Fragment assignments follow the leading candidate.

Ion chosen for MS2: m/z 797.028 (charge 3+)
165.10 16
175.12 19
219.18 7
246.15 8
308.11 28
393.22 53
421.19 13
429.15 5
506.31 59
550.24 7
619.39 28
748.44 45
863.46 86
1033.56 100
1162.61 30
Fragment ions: 175.12 -> y1+, 246.15 -> y2+, 308.11 -> b2+, 393.22 -> y3+, 421.19 -> b3+, 506.31 -> y4+, 550.24 -> b4+, 619.39 -> y5+, 748.44 -> y6+, 863.46 -> y7+, 1033.56 -> y9+, 1162.61 -> y10+
Suggested sequence: FC[+57.0215]LEGMEESGSEGLDELIFAR
Reliability: very high, 99%
Modified residues: carbamidomethylation on C2 | Chemical formula: C102H157N25O37S2 | Monoisotopic mass: 2388.0614 Da | Matched intensity: 94% | Bonds covered: 12 of 20 | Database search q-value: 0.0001 | Protein's organism: Homo sapiens

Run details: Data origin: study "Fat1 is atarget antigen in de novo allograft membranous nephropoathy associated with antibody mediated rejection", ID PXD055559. The biological source of the sample is Homo sapiens. The study searched for the target antigen of PLA2R-negative de novo membranous nephropathy in kidney allografts by laser microdissection of glomeruli and mass spectrometry. Glomeruli from de novo membranous nephropathy cases with concurrent antibody-mediated rejection were analysed. Sample details: material: kidney allograft glomeruli (laser-microdissected, FFPE). Proteins were cut into peptides with trypsin. Spectra were acquired on Q Exactive.